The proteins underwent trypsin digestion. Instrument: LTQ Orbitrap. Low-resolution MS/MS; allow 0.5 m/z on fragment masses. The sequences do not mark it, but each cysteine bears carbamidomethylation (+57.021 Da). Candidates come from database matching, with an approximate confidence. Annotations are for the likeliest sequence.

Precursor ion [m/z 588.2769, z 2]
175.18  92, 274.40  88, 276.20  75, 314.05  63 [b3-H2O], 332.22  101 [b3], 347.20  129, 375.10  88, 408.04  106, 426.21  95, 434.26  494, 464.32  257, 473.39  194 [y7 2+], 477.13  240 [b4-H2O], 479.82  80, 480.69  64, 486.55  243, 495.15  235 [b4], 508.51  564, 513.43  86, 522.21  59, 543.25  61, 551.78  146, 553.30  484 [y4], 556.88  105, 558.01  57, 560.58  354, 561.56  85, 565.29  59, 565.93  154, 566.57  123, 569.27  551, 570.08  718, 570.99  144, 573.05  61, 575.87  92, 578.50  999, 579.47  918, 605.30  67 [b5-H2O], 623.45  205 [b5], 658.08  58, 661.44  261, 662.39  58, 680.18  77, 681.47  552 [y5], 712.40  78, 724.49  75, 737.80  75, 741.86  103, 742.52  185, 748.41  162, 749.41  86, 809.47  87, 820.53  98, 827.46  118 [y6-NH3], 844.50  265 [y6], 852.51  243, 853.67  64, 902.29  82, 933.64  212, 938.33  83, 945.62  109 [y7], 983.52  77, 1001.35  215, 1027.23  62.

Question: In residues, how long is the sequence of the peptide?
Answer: It has 9 residues.

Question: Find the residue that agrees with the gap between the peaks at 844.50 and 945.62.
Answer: A residue mass of 101.05, that of threonine (T), matches the observed gap of 101.12.

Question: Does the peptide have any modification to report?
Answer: Yes, record a heavy SILAC label on R9.

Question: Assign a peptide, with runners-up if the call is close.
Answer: DDTYQLCVR(+6)
Confidence: firm